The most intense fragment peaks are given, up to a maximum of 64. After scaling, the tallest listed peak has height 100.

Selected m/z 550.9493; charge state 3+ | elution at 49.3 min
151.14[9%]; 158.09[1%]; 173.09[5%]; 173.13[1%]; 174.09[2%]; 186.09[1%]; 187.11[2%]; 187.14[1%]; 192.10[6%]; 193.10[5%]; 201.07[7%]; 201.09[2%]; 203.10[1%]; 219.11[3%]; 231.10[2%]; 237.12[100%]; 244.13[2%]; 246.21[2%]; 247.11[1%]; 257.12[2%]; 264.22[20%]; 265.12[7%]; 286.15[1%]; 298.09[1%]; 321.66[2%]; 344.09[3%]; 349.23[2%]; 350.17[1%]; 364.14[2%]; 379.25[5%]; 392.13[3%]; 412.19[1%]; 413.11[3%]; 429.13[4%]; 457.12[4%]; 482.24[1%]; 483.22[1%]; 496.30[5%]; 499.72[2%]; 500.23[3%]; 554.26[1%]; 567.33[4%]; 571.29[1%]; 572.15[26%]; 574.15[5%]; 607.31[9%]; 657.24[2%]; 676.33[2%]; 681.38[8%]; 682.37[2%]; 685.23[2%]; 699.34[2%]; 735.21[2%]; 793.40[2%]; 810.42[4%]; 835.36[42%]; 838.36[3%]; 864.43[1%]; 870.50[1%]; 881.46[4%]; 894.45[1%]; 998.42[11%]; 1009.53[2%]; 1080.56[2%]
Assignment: TAAANAAAGAAENAFR[+6.0201]AP [90%]
Molecular formula: C63[13C]6H109N23O24
Mass error: +2.6 ppm
Cleavages seen: 11 of 17
Source protein: Secretory carrier-associated membrane protein 3 (SCAMP3, O14828)
Species: Homo sapiens
Precursor neutral mass: 1649.826 Da
Stretches of unproven order: T1-A2, A4-A7, A8-G9, A17-P18
Fragment ions: [(681.38, "y6"), (173.09, "b2"), (496.30, "y4"), (567.33, "y5"), (810.42, "y7"), (881.46, "y8"), (1080.56, "y11"), (699.34, "b9"), (349.23, "y3"), (187.11, "y2"), (793.40, "y7-17"), (244.13, "b3"), (571.29, "b7"), (864.43, "y8-17"), (483.22, "b6-17"), (482.24, "b6-18"), (554.26, "b7-17"), (412.19, "b5-17")]

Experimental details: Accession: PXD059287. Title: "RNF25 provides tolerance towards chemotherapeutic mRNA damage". The material is from Homo sapiens. Recorded for this sample: strain: HAP1; material: cells; dose: 5 µM; time: 4 hours; extract: diGly (ubiquitin remnant) peptide enrichment. Cleavage enzyme: trypsin. Acquisition details: instrument Q Exactive Plus, fragmentation HCD.